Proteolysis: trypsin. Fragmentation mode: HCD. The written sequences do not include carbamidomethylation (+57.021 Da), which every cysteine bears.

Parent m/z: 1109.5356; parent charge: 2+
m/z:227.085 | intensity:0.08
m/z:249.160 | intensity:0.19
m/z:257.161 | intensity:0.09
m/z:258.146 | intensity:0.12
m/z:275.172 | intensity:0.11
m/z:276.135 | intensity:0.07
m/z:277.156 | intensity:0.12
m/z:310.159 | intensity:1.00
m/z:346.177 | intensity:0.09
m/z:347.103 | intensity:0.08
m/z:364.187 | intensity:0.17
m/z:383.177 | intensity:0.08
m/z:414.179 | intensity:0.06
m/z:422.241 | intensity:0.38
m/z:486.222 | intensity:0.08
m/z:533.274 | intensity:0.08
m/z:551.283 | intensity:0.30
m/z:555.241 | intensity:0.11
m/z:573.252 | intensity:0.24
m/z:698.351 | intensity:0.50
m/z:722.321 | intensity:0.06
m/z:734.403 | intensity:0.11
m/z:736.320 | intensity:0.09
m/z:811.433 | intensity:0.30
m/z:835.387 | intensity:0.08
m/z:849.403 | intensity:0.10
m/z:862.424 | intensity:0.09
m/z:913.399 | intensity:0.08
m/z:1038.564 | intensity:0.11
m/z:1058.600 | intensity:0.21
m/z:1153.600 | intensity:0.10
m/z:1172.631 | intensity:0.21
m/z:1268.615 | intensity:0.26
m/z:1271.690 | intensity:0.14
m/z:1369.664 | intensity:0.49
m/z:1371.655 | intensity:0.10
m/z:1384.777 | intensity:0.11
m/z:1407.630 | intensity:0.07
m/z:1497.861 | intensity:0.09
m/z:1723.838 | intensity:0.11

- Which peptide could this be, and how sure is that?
  - IYSMK(+226.08)TDDNIIFEFQK | good

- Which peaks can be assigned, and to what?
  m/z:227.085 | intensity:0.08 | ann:unknown
m/z:249.160 | intensity:0.19 | ann:a2
m/z:257.161 | intensity:0.09 | ann:y2-H2O
m/z:258.146 | intensity:0.12 | ann:y2-NH3
m/z:275.172 | intensity:0.11 | ann:y2
m/z:276.135 | intensity:0.07 | ann:int(FQ)
m/z:277.156 | intensity:0.12 | ann:b2
m/z:310.159 | intensity:1.00 | ann:unknown
m/z:346.177 | intensity:0.09 | ann:b3-H2O
m/z:347.103 | intensity:0.08 | ann:unknown
m/z:364.187 | intensity:0.17 | ann:b3
m/z:383.177 | intensity:0.08 | ann:unknown
m/z:414.179 | intensity:0.06 | ann:unknown
m/z:422.241 | intensity:0.38 | ann:y3
m/z:486.222 | intensity:0.08 | ann:int(MK(+226.08))
m/z:533.274 | intensity:0.08 | ann:y4-H2O
m/z:551.283 | intensity:0.30 | ann:y4
m/z:555.241 | intensity:0.11 | ann:int(SMK(+226.08)-H2O)
m/z:573.252 | intensity:0.24 | ann:int(SMK(+226.08))
m/z:698.351 | intensity:0.50 | ann:y5
m/z:722.321 | intensity:0.06 | ann:unknown
m/z:734.403 | intensity:0.11 | ann:unknown
m/z:736.320 | intensity:0.09 | ann:int(YSMK(+226.08))
m/z:811.433 | intensity:0.30 | ann:y6
m/z:835.387 | intensity:0.08 | ann:unknown
m/z:849.403 | intensity:0.10 | ann:b5
m/z:862.424 | intensity:0.09 | ann:y12^2+
m/z:913.399 | intensity:0.08 | ann:unknown
m/z:1038.564 | intensity:0.11 | ann:y8
m/z:1058.600 | intensity:0.21 | ann:unknown
m/z:1153.600 | intensity:0.10 | ann:y9
m/z:1172.631 | intensity:0.21 | ann:unknown
m/z:1268.615 | intensity:0.26 | ann:y10
m/z:1271.690 | intensity:0.14 | ann:unknown
m/z:1369.664 | intensity:0.49 | ann:y11
m/z:1371.655 | intensity:0.10 | ann:unknown
m/z:1384.777 | intensity:0.11 | ann:unknown
m/z:1407.630 | intensity:0.07 | ann:b10
m/z:1497.861 | intensity:0.09 | ann:unknown
m/z:1723.838 | intensity:0.11 | ann:y12

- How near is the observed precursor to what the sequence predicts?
  Theoretical m/z 1109.5316; mass error +3.6 ppm.

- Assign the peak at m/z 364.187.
  m/z 364.187: b3, the first 3 residues (IYS), charge 1+.